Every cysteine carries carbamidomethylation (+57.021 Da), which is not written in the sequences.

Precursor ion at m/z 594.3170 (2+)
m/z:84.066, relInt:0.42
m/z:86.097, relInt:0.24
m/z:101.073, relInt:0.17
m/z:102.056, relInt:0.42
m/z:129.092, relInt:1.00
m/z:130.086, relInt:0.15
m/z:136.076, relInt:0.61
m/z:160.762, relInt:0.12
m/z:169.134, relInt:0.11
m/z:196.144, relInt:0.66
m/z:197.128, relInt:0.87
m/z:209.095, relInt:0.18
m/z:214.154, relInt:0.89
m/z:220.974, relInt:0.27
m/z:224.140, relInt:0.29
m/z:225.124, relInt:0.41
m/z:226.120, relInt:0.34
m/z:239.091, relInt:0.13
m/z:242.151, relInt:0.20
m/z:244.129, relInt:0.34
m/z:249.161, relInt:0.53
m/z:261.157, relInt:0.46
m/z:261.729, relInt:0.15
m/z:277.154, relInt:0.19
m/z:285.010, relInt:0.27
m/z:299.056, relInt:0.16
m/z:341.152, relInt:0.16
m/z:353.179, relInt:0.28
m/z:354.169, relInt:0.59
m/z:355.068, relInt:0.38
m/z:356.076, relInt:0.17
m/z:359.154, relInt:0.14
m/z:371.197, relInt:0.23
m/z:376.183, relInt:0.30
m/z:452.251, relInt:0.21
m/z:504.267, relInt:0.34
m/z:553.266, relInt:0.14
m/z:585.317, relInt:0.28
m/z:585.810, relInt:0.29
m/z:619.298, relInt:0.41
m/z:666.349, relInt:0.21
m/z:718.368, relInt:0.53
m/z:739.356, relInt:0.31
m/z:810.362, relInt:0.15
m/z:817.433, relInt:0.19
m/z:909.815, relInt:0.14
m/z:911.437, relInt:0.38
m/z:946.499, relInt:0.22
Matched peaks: 261.157 y2+; 376.183 y3+; 619.298 y5+; 718.368 y6+; 817.433 y7+; 946.499 y8+; 242.151 b2+; 371.197 b3+; 130.086 y1-NH3+; 244.129 y2-NH3+; 359.154 y3-NH3+; 224.140 b2-H2O+; 225.124 b2-NH3+; 353.179 b3-H2O+; 354.169 b3-NH3+; 452.251 b4-H2O+; 666.349 b6-H2O+; 101.073 a1+; 214.154 a2+; 585.317 parent-H2O++; 585.810 parent-NH3++; 86.097 imm. L/I; 102.056 imm. E
Best candidate: QIEVVDKDNK
ID confidence: 99%
Alternatives: n/a
Elemental formula: C50H86N14O19; Mass error: +0.1 ppm; Share of listed intensity explained: 48%; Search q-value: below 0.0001; Protein: Branched-chain amino acid ABC transporter, amino acid-binding protein (livJ, A0A0H2ZLW7); Precursor neutral mass: 1186.619 Da

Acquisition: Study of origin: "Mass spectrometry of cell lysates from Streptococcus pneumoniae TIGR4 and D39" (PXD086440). The study's record names Streptococcus pneumoniae TIGR4 and Streptococcus pneumoniae D39. The peptides result from digestion with trypsin. The spectra were recorded on Q Exactive HF.